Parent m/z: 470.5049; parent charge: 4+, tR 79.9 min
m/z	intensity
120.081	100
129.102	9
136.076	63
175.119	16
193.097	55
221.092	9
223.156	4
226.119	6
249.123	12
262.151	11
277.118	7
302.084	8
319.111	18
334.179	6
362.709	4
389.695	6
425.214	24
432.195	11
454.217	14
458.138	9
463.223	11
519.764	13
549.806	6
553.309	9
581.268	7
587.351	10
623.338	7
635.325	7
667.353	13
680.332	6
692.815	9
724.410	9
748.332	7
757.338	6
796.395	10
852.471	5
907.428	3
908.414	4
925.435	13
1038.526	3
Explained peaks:
F immonium 120.081
y1 175.119
y6(2+) 362.709
y9(2+) 549.806
y5 587.351
y10(2+) 623.338
y6 724.410
y7 852.471
Candidates:
1. APSQHIFFVQHIEAVR, probability 0.90
Modified residues: none | Theoretical neutral mass: 1877.9901 Da | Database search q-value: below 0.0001 | Order taken from the database: A1-I6, F8-V9, I12-V15

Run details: The sample is from Homo sapiens. The sample was digested using trypsin. Spectra were acquired by HCD fragmentation; the instrument was Orbitrap Exploris 480.